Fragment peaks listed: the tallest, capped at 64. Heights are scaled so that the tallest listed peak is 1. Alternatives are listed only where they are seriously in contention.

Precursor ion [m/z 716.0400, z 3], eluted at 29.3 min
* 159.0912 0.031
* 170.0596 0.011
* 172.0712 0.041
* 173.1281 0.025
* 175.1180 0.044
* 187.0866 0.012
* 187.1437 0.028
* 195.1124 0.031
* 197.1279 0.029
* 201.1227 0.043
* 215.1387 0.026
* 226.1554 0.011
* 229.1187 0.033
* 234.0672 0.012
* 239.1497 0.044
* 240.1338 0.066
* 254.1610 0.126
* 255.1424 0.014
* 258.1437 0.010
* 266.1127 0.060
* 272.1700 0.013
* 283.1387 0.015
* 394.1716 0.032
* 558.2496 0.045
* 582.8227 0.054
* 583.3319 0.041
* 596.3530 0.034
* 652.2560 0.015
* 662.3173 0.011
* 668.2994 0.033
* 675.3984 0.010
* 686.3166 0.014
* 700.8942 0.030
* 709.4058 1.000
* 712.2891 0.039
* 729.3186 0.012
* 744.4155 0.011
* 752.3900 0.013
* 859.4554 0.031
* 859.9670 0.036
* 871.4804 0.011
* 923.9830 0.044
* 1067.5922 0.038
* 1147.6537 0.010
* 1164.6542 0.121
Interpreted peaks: y1 = 175.1180, y2 = 272.1700, y5 = 596.3530, y7 = 871.4804, y9 = 1067.5922, y10 = 1164.6542, y10^2 = 582.8227, y12^2 = 709.4058, y15^2 = 859.4554, y16^2 = 923.9830, b1 = 172.0712, b6 = 729.3186, y2-18 = 254.1610, y2-17 = 255.1424, y12-17^2 = 700.8942, b2-17 = 283.1387, b6-17 = 712.2891, int(PP) = 195.1124, int(PV) = 197.1279, int(KE-18) = 240.1338, int(KE) = 258.1437
What it could be:
* (+43.01)-QKENADPRPPVQFPNLPR 90%
Backbone bonds with an ion: 10 of 17
Measured neutral mass: 2145.098 Da

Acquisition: The origin of the sample is Homo sapiens. Conditions of this sample: material: lung tissue; clinical group: adjacent non-tumor lung; method: label-free LC-MS/MS, Q Exactive, basic reversed-phase fractionation; fraction: bRPLC fraction 11. Enzyme: trypsin. Peptide fragmentation: HCD.